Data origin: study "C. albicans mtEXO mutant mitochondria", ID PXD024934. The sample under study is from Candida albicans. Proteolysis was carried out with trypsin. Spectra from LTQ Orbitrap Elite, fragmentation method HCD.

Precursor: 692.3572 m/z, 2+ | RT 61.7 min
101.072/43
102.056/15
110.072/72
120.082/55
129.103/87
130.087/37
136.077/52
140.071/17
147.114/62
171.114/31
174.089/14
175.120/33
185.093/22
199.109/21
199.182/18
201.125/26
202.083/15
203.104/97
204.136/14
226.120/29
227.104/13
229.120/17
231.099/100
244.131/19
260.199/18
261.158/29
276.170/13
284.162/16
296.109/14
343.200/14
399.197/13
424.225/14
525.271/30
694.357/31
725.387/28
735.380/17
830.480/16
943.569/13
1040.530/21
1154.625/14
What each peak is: 102.056 imm(E) | 129.103 y(1)-H2O | 130.087 y(1)-NH3 | 136.077 imm(Y) | 147.114 y(1) | 201.125 int. TV | 203.104 a(2) | 229.120 int. LD | 231.099 b(2) | 244.131 y(2)-NH3 | 261.158 y(2) | 424.225 y(3) | 525.271 y(4) | 725.387 y(6) | 1040.530 y(9)
Putative peptide: TELDTVTVTYNK - 0.99
Modifications: none
Elemental formula: C60H98N14O23
Precursor error: +5.0 ppm
Bond coverage: 7 of 11
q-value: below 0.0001